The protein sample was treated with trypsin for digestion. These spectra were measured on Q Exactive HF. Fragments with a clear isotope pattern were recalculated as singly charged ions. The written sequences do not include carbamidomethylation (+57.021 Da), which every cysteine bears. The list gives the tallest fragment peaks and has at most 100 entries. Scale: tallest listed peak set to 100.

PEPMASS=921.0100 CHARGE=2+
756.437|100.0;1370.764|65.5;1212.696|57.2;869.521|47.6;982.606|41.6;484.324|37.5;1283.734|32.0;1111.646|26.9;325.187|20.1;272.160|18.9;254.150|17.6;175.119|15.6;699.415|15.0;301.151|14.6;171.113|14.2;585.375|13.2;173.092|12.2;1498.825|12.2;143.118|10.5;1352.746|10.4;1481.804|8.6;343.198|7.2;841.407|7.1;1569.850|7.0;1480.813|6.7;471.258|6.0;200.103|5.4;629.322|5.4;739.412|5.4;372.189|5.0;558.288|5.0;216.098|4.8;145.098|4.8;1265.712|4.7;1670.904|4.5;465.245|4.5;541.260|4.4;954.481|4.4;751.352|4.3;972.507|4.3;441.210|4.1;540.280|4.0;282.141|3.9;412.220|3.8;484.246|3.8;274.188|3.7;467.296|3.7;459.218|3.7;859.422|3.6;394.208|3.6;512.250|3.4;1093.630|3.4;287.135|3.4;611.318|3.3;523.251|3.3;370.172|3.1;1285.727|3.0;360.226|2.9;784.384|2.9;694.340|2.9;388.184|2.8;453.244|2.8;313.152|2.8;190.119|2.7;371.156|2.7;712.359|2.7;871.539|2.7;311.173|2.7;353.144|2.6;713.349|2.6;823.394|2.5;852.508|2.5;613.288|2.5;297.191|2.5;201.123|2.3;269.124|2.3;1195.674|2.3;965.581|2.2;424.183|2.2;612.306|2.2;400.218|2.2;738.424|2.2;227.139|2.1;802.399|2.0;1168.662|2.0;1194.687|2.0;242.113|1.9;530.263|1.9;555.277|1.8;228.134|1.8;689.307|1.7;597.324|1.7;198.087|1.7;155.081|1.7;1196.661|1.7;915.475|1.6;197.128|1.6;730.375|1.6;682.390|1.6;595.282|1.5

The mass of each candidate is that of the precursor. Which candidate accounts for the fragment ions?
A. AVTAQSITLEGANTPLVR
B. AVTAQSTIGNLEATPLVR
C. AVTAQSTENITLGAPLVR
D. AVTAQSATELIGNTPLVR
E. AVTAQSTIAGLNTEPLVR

AVTAQSATELIGNTPLVR, choice D. Matched ions (b and y): 15 for A, 14 for B, 13 for C, 24 for D and 13 for E.

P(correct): 99%
Annotated peaks: y1 = 175.119, y2 = 274.188, y4 = 484.324, y5 = 585.375, y6 = 699.415, y7 = 756.437, y8 = 869.521, y9 = 982.606, y10 = 1111.646, y11 = 1212.696, y12 = 1283.734, y13 = 1370.764, y14 = 1498.825, y15 = 1569.850, y16 = 1670.904, b2 = 171.113, b3 = 272.160, b4 = 343.198, b5 = 471.258, b6 = 558.288, b7 = 629.322, b8 = 730.375, b9 = 859.422, b10 = 972.507, y4-NH3 = 467.296, y6-NH3 = 682.390, y7-H2O = 738.424, y7-NH3 = 739.412, y9-NH3 = 965.581, y10-H2O = 1093.630, y11-H2O = 1194.687, y11-NH3 = 1195.674, y12-H2O = 1265.712, y13-H2O = 1352.746, y14-H2O = 1480.813, y14-NH3 = 1481.804, b3-H2O = 254.150, b4-H2O = 325.187, b5-H2O = 453.244, b6-H2O = 540.280, b6-NH3 = 541.260, b7-H2O = 611.318, b7-NH3 = 612.306, b8-H2O = 712.359, b8-NH3 = 713.349, b9-H2O = 841.407, b10-H2O = 954.481, a2 = 143.118, int. TA-CO = 145.098, int. TA-H2O = 155.081, int. TA = 173.092, int. QS-H2O = 198.087, int. AQ = 200.103, int. VT = 201.123, int. QS = 216.098, int. AQS-H2O = 269.124, int. AQS = 287.135, int. TAQ = 301.151, int. NTP = 313.152, int. GNTP = 370.172, int. TAQS = 388.184, int. VTAQ = 400.218